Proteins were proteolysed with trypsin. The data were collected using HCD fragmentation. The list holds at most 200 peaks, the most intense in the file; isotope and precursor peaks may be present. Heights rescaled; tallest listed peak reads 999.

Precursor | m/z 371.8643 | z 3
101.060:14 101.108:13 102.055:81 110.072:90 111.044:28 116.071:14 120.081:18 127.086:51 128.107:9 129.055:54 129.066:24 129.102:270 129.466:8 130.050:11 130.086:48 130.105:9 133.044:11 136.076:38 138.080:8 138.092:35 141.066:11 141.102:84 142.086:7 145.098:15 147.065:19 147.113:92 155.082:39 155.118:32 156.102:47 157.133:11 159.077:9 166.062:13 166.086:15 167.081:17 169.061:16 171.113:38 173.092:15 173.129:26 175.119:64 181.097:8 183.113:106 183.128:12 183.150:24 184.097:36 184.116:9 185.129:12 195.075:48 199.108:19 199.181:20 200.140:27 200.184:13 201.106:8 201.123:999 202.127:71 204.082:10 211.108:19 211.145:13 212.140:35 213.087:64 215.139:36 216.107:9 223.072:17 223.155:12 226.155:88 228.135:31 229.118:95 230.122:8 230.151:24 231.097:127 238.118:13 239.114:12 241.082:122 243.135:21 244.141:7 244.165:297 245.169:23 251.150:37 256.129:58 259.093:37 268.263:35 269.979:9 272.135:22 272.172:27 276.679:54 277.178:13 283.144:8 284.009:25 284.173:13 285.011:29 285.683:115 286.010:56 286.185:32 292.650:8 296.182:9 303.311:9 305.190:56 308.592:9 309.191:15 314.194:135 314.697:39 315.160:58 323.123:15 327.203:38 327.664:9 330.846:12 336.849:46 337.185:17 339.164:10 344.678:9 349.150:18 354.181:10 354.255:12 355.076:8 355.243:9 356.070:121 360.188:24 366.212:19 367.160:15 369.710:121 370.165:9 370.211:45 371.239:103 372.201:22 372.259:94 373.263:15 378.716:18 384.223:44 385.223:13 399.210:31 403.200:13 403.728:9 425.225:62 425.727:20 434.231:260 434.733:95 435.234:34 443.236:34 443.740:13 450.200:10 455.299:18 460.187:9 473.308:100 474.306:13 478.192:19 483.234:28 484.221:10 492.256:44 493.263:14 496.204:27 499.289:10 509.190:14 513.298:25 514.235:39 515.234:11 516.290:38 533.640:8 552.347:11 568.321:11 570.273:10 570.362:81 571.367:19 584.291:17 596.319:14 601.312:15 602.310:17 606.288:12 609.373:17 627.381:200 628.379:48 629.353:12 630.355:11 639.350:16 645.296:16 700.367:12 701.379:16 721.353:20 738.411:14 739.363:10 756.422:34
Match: DLEEGPTKPK
Assignment confidence: very high
Elemental formula: C48H80N12O18; Calculated mass: 1112.5714 Da; Precursor error: -0.3 ppm; Explained intensity: 61%; Backbone bonds with an ion: 7 of 9; Order not fixed by the main ion series: D1-L2, T7-K8
Fragment assignments:
201.123  a_2
244.165  y_2
129.102  y_1-H2O
434.231  y_8-H2O++
627.381  y_6
314.194  y_6++
231.097  internal EE-CO
241.082  internal EE-H2O
369.710  y_7-H2O++
285.683  y_5++
473.308  y_4
229.118  b_2
434.733  y_8-H2O++ iso1
147.113  y_1
226.155  y_2-H2O
570.362  y_5
102.055  imm E
202.127  a_2 iso1
256.129  internal GPT
305.190  y_6-H2O++
276.679  y_5-H2O++
127.086  internal GP-CO
130.086  y_1-NH3
628.379  y_6 iso1
370.211  y_7-H2O++ iso1
384.223  internal GPTK
155.082  internal GP
314.697  y_6++ iso1
171.113  internal PT-CO
327.203  internal PTK
259.093  internal EE
215.139  internal LE-CO
212.140  internal TK-H2O
443.236  y_8++
756.422  y_7
435.234  y_8-H2O++ iso2
286.185  y_5++ iso1
230.151  internal TK
245.169  y_2 iso1
243.135  internal LE
211.108  b_2-H2O
571.367  y_5 iso1
199.108  internal PT
378.716  y_7++
455.299  y_4-H2O
609.373  y_6-H2O
309.191  internal PTK-H2O
738.411  y_7-H2O
277.178  y_5-H2O++ iso1
385.223  internal GPTK iso1
101.108  imm K
238.118  internal GPT-H2O
443.740  y_8++ iso1
552.347  y_5-H2O
181.097  internal PT-H2O
230.122  b_2 iso1
244.141  internal LE iso1